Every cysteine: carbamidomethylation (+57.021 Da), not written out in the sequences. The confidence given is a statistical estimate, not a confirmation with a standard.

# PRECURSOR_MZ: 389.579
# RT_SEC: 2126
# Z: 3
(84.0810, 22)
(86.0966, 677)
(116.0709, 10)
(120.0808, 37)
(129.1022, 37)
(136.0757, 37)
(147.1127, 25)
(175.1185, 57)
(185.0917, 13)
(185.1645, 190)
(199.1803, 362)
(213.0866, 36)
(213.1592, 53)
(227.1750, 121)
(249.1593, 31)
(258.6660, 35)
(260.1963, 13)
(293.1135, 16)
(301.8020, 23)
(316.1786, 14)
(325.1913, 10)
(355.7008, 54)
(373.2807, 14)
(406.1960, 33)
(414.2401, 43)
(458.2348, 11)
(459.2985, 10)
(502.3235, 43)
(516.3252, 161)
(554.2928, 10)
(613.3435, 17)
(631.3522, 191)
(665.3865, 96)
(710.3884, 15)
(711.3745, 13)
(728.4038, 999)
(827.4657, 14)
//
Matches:
  LIIVPDGGVKR	0.99
Modified residues: none | Monoisotopic mass: 1165.7183 Da | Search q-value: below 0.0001 | Source protein: allantoicase (SMACR_02497, A0A8S8ZGK0) | Location: 335-345 | Organism: Sordaria macrospora | Observed mass: 1165.715 Da
Labelled peaks:
mz,ion
84.0810,imm K-17
86.0966,imm L/I
175.1185,y_1
185.0917,internal-PD-28
185.1645,internal-IV-28
199.1803,a_2
213.0866,internal-PD
213.1592,internal-IV
227.1750,b_2
258.6660,y_5^2
316.1786,y_6^2
355.7008,y_7-18^2
414.2401,y_8^2
459.2985,y_4
516.3252,y_5
554.2928,internal-PDGGVK
613.3435,y_6-18
631.3522,y_6
710.3884,y_7-18
711.3745,y_7-17
728.4038,y_7
827.4657,y_8

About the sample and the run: The specimen is from Sordaria macrospora. Experimental condition: strain: R19027 (wild type); genotype: wild type; genome: PRJNA391581; material: mycelium; time: 7 days; medium: BMM liquid medium; method: trypsin digestion, pH 8. Peptides were generated by digestion with trypsin.